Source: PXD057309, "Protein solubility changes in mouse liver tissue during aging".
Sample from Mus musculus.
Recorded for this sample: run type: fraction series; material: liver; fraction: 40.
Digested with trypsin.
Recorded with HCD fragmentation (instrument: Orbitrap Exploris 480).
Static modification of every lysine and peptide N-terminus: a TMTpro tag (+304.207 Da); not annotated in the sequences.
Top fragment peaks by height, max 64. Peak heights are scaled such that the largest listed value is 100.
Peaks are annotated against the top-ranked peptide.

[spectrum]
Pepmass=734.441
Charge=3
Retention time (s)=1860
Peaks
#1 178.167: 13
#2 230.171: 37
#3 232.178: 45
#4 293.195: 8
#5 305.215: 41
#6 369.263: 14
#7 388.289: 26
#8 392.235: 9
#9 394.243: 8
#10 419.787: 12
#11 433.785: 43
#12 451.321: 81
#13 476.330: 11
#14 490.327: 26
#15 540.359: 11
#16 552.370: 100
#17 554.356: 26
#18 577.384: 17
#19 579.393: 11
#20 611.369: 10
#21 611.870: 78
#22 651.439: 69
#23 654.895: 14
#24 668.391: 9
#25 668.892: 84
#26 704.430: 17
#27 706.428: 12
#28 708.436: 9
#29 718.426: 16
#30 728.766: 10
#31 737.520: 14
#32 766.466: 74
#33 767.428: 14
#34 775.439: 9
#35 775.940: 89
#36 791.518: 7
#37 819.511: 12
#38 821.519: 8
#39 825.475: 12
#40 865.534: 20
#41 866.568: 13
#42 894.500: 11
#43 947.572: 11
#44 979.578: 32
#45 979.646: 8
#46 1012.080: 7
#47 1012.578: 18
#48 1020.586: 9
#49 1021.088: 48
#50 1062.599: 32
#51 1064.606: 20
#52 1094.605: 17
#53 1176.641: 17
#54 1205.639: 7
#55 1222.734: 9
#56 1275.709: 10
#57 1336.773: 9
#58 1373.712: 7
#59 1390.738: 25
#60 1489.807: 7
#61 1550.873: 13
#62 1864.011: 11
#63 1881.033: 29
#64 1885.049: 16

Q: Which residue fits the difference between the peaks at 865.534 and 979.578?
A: With a residue mass of 114.043, asparagine (N) matches the gap of 114.044.

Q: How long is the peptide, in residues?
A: Length: 11 residues.

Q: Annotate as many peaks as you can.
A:
y1 +K 451.321
y2 +T 552.370
y3 +V 651.439
y4 +D 766.466
y5 +V 865.534
y6 +N 979.578
y7 +D 1094.605
b1 +K 737.520
b1 2+ 369.263
b2 +E 866.568
b2 2+ 433.785
b3 +L 979.646
b3 2+ 490.327
b4 2+ +Q 554.356
b5 +D 1222.734
b5 2+ 611.870
b6 +N 1336.773
b6 2+ 668.892
b7 2+ +V 718.426
b8 +D 1550.873
b8 2+ 775.940
b9 2+ +V 825.475
y8-NH3 1205.639
b8-NH3 2+ 767.428
parent-NH3 3+ 728.766
whole tag 305.215

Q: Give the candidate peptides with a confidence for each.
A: KELQDNVDVTK
Certainty: 0.99